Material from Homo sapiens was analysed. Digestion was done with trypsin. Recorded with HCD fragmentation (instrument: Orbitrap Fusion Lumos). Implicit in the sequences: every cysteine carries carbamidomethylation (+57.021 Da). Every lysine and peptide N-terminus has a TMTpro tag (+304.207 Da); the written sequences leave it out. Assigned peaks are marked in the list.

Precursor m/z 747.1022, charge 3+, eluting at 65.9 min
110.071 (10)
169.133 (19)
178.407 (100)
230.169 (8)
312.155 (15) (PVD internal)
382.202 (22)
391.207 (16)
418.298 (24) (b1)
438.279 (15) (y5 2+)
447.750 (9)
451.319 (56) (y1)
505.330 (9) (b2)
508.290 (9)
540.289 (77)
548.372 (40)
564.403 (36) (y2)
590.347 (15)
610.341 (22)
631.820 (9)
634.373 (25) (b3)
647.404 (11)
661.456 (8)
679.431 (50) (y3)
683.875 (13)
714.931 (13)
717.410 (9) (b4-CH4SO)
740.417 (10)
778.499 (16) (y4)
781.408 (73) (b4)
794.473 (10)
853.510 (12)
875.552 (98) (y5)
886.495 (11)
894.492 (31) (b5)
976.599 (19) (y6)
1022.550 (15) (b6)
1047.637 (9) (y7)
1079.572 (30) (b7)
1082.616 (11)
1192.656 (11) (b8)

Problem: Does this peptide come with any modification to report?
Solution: Yes. Mods: oxidation on M4.

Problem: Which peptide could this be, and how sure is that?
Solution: ISEM[Oxidation]IQGLATPVDLK (confidence 0.99)
Another precursor seems to contribute: DVAPQAPVHFLVIPK (3+, m/z 747.12): 548.372: y2, 590.347: b3, 661.456: y3, 886.495: b6, 1082.616: b8